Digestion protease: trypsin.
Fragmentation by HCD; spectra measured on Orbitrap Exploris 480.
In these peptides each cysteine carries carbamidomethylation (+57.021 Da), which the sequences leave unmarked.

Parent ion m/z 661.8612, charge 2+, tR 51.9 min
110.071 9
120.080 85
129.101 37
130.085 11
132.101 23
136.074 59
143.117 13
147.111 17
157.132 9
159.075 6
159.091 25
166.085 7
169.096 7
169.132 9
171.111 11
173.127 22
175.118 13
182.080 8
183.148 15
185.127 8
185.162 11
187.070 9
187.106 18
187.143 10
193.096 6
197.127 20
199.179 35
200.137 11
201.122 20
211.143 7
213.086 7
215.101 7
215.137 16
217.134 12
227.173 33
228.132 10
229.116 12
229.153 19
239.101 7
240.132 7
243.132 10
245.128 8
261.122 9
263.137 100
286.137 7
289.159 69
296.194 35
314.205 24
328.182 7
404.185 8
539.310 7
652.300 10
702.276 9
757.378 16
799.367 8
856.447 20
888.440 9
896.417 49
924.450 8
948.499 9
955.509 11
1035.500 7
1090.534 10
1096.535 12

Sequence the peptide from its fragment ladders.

Since the precursor at m/z 661.8612 has charge 2+, its neutral mass is 1321.708 Da.

y ions in order from the C-terminus, measured from water plus a proton (19.018):
y1 175.118: +156.100 = R
y2 289.159: +114.041 = N
y3 404.185: +115.026 = a gap consistent with D
y5 652.300: +248.115 = possibly F + T (order not shown)
y6 799.367: +147.067 = F
y7 896.417: +97.050 = P
y9 1096.535: +200.118 = possibly L/I + S, or T + V (order not shown)
Delta mass, final y ion to intact peptide (MH+): 226.18 = a gap consistent with L/I + L/I

b ladder (N-terminus first), start = proton (1.007):
b2 227.173: +226.166 = a gap consistent with L/I + L/I
b3 314.205: +87.032 = S

Joining the ladders at b 314.205 and y 896.417: 113.10 = L/I

The steps fix [226.166]SLPF[248.115][115.026]NR, where a mass stands for residues that they leave open. Read L as L or I.

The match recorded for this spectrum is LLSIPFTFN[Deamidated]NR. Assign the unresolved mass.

Gap 226.166 -> LL (226.168)
Gap 248.115 -> TF (248.116)
Gap 115.026 -> N[Deamidated] (115.027)
The peptide's calculated mass is 1321.703 Da.

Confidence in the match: 95%
Matched peaks:
imm(F): 120.080
y2: 289.159
y7: 896.417
a2: 199.179
b3-H2O: 296.194
b2: 227.173
b3: 314.205
y1: 175.118
y9: 1096.535
y5: 652.300
y3: 404.185
y6: 799.367